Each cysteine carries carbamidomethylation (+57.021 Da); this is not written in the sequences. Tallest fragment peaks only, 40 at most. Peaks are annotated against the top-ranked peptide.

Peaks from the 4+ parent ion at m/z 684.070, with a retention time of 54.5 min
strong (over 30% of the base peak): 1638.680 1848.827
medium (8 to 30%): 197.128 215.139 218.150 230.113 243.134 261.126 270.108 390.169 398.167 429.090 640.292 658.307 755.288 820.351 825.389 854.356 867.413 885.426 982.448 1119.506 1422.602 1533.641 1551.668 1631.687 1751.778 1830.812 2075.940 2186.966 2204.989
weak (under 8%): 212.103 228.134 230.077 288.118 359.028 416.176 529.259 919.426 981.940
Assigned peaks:
* 218.15 = y2
* 755.29 = y6
* 854.36 = y7
* 982.45 = y8
* 1119.51 = y9
* 1422.60 = y12
* 1551.67 = y13
* 1638.68 = y14
* 1848.83 = y16
* 981.94 = y17^2
* 2075.94 = y18
* 2204.99 = y19
* 288.12 = b3
* 416.18 = b4
* 529.26 = b5
* 658.31 = b6
* 885.43 = b8
* 1751.78 = b16
* 1533.64 = y13-18
* 1830.81 = y16-18
* 2186.97 = y19-18
* 270.11 = b3-18
* 398.17 = b4-18
* 640.29 = b6-18
* 867.41 = b8-18
* 212.10 = internal-NP
* 215.14 = internal-IE-28
* 228.13 = internal-IN
* 230.11 = internal-TQ
* 243.13 = internal-IE
Assignment: DATQIEINPLSETSDHKVMCMDAK
Posterior probability: 99%
Modifications: only the fixed ones; Elemental formula: C112H185N31O42S3; Theoretical neutral mass: 2732.2456 Da; Matched intensity: 84%; Bond coverage: 14 of 23; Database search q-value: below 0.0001; Protein: Succinate--CoA ligase [ADP-forming] subunit beta, mitochondrial (SMACR_00014, A0A8S8ZFW9); Organism: Sordaria macrospora

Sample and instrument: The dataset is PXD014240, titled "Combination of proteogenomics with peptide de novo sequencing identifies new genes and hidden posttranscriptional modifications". The sample is from Sordaria macrospora. Recorded for this sample: strain: R19027 (wild type); genotype: wild type; genome: PRJNA391581; material: mycelium; time: 7 days; medium: BMM liquid medium; method: trypsin digestion, pH 8. enzyme=trypsin.